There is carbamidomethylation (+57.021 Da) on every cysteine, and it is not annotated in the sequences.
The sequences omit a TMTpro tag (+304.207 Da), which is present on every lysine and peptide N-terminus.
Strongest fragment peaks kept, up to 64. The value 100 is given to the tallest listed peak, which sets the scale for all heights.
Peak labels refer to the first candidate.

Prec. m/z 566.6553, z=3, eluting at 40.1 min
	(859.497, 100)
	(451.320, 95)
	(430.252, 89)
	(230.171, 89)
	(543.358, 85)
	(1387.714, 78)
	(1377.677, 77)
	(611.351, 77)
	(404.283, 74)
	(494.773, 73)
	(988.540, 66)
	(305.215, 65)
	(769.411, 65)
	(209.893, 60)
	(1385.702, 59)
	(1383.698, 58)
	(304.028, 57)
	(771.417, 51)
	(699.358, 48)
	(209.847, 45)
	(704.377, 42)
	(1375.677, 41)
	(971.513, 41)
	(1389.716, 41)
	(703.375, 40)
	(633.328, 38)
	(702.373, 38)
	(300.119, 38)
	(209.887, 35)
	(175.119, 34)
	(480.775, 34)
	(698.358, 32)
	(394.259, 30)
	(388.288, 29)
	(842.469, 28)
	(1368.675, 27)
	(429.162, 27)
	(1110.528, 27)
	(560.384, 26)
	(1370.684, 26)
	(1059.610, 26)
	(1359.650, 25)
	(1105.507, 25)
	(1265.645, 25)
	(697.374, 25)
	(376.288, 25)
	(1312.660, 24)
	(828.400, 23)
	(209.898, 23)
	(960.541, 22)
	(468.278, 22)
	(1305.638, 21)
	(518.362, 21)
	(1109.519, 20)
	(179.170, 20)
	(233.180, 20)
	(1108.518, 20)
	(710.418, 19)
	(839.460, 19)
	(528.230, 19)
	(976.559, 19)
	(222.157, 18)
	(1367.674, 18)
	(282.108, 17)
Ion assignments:
- 451.320: y1 +K
- 611.351: y2 +C
- 710.418: y3 +V
- 839.460: y4 +E
- 404.283: b1 +V
- 560.384: b2 +R
- 859.497: b5 +PSD
- 430.252: b5^2
- 988.540: b6 +E
- 494.773: b6^2
- 543.358: b2-NH3
- 842.469: b5-NH3
- 971.513: b6-NH3
- 376.288: a1
- 960.541: a6
- 282.108: int. PSD-H2O
- 300.119: int. PSD
- 429.162: int. PSDE
- 528.230: int. PSDEV
- 305.215: whole tag
Sequence: VRPSDEVCK
Probability correct: 0.99
Lower-ranked matches: none in contention
Modified residues: only the fixed ones
Chemical formula: C60[13C]14H126N16[15N]4O22S
Monoisotopic mass: 1696.9427 Da
Precursor error: +0.8 ppm
Matched intensity: 39%
Bonds covered: 6 of 8
Order not shown by the fragments: P3-D5

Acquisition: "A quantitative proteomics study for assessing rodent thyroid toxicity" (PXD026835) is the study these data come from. Organism: Rattus norvegicus. Recorded for this sample: strain: Wistar (RjHan:WI), male; material: liver; fraction: 1. The enzyme used for digestion was trypsin. Acquisition details: instrument Q Exactive HF, fragmentation HCD.